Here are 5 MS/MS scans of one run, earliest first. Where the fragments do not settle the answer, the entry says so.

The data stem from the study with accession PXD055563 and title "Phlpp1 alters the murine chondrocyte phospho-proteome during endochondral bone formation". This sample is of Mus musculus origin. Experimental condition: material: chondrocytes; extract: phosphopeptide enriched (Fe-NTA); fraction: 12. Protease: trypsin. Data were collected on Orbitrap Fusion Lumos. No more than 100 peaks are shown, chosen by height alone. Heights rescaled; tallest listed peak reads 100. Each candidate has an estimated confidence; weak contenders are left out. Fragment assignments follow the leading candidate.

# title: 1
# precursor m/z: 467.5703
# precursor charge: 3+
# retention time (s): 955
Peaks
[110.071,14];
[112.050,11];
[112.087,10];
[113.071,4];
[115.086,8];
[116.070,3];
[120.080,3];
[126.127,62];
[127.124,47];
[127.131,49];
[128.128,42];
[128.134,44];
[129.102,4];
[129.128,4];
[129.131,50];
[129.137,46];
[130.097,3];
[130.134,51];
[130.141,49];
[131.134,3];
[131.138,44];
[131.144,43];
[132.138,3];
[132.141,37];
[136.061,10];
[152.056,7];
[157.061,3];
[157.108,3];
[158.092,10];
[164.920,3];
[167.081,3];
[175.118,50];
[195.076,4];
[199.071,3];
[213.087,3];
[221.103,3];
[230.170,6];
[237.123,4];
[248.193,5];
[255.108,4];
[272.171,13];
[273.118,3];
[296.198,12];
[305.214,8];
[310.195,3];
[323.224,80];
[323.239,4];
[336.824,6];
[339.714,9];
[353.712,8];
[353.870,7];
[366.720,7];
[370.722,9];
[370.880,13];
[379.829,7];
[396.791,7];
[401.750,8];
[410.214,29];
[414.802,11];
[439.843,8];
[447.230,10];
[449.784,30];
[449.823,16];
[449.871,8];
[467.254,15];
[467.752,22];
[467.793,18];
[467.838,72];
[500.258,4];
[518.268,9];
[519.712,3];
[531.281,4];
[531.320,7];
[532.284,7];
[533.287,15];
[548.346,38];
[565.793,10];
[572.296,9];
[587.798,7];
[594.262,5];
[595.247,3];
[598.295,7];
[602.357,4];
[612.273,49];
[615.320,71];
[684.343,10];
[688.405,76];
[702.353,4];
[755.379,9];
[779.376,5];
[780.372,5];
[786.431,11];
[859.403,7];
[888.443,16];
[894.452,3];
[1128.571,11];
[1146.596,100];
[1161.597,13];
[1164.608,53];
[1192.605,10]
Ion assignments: 175.118 y1 +R, 272.171 y2 +P, 615.320 y7, 548.346 b2 +[+304.2071]-SR, 157.108 y1-H2O, 158.092 y1-NH3, 598.295 y7-NH3, 755.379 y9-H3PO4, 531.320 b2-NH3, 688.405 b4-H3PO4, 273.118 ASGG internal, 112.087 imm. R-NH3, 305.214 intact tag, 126.127 reporter, 127.124 reporter, 127.131 reporter, 128.128 reporter, 128.134 reporter, 129.128 reporter, 129.131 reporter, 129.137 reporter, 130.134 reporter, 130.141 reporter, 131.134 reporter, 131.138 reporter, 131.144 reporter, 132.138 reporter, 132.141 reporter
Best candidate: [+304.2071]-SRS[+79.9663]AAASGGPR (doubtful); else [+304.2071]-SRSAAAS[+79.9663]GGPR (doubtful); else [+304.2071]-SRAS[+79.9663]AASGGPR (doubtful)

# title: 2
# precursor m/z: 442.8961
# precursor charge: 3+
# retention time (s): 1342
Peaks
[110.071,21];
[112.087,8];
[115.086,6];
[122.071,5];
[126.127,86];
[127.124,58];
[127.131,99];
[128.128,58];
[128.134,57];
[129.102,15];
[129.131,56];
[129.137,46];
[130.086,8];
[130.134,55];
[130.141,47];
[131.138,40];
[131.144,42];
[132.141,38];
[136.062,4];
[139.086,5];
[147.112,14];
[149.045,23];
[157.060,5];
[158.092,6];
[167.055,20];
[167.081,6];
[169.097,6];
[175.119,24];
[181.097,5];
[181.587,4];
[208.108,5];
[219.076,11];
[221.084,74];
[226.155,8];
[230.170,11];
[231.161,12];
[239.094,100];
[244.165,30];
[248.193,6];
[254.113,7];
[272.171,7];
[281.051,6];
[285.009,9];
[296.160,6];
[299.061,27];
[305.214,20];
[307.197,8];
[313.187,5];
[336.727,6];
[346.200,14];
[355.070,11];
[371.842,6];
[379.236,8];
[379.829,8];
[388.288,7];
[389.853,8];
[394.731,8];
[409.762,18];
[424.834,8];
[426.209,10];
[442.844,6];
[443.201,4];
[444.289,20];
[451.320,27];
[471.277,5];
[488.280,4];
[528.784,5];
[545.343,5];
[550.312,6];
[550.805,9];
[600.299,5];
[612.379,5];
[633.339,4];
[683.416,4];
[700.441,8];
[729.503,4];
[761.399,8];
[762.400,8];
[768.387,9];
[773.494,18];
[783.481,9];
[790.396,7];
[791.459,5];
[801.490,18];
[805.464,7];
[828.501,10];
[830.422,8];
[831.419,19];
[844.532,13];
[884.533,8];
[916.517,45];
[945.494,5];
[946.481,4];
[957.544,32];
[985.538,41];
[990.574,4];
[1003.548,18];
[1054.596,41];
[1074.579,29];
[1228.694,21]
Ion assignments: 175.119 y1 +R, 272.171 y2 +P, 550.312 b3 +[+304.2071]-GST, 761.399 b5 +PN, 158.092 y1-NH3, 957.544 b7-H3PO4, 1054.596 b8-H3PO4, 112.087 imm. R-NH3, 305.214 intact tag, 126.127 reporter, 127.124 reporter, 127.131 reporter, 128.128 reporter, 128.134 reporter, 129.131 reporter, 129.137 reporter, 130.134 reporter, 130.141 reporter, 131.138 reporter, 131.144 reporter, 132.141 reporter
Best candidate: [+304.2071]-GSTPNLT[+79.9663]PR (doubtful)

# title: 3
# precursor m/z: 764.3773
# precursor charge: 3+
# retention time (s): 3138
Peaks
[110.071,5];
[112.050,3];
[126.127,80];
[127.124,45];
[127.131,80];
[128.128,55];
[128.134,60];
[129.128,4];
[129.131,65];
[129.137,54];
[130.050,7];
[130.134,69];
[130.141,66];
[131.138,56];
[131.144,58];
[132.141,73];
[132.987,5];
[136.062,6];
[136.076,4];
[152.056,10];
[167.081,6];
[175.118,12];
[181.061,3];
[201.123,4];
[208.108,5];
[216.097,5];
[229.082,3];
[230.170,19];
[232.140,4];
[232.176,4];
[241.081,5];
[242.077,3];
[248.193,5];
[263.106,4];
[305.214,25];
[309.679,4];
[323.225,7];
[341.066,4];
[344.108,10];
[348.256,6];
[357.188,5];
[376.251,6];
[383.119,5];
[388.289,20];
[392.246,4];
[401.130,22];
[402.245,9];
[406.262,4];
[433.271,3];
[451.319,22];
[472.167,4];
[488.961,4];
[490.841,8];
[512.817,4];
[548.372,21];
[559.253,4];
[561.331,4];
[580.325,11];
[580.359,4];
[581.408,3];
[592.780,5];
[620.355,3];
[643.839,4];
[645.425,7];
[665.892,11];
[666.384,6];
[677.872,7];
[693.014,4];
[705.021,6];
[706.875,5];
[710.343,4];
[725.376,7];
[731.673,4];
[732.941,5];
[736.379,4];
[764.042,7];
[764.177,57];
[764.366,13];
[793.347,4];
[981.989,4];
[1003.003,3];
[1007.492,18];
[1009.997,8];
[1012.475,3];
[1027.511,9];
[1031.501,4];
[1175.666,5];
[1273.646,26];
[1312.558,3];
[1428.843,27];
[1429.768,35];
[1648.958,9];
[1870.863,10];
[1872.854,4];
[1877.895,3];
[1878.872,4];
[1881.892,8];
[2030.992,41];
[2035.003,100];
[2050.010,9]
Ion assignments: none made
Best candidate: none found

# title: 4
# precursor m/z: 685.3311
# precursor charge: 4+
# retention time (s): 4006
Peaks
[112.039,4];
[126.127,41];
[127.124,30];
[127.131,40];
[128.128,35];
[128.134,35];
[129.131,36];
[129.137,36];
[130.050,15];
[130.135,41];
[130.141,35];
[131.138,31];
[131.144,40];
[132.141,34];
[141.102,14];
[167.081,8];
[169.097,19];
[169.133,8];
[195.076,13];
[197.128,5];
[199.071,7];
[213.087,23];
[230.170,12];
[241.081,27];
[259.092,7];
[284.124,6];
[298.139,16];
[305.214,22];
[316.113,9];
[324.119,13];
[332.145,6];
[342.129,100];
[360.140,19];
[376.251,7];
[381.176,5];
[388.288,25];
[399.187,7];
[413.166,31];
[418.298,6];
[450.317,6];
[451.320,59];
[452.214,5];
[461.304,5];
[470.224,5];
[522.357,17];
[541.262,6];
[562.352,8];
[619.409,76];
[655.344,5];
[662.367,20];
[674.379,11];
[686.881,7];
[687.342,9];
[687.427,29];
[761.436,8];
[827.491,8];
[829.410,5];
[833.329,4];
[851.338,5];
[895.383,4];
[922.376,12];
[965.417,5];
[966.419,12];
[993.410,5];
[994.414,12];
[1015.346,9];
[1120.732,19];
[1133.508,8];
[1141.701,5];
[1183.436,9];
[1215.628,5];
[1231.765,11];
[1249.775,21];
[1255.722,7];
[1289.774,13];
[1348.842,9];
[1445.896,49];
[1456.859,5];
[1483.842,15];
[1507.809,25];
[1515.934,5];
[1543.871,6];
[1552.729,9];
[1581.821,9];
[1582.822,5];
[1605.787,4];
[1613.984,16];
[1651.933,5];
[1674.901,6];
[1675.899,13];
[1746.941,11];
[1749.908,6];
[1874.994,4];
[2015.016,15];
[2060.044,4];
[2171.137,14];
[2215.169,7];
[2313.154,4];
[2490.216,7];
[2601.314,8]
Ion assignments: none made
Best candidate: no reliable match

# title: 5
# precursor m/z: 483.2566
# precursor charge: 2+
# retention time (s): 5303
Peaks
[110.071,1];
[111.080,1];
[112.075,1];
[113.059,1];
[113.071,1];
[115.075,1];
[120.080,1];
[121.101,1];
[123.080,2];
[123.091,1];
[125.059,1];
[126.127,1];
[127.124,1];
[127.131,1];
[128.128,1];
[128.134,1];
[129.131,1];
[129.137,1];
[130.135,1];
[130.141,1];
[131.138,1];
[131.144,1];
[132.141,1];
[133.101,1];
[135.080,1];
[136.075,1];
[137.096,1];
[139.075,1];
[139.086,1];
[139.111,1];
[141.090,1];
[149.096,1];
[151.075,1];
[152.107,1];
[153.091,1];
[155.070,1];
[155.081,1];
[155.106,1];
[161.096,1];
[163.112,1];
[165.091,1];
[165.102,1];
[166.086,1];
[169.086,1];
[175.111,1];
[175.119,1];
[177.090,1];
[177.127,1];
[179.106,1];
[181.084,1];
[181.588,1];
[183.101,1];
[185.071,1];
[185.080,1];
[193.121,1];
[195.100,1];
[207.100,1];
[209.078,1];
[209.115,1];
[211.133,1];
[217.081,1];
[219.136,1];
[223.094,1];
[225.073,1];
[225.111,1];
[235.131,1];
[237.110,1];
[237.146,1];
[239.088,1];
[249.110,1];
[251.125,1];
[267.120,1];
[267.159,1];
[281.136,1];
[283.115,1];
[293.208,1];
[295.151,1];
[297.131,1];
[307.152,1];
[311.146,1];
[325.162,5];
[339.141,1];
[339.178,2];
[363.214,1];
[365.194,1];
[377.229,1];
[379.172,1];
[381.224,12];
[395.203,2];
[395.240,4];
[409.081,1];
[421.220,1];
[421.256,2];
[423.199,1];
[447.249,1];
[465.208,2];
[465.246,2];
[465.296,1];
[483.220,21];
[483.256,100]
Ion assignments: none made
Best candidate: unidentified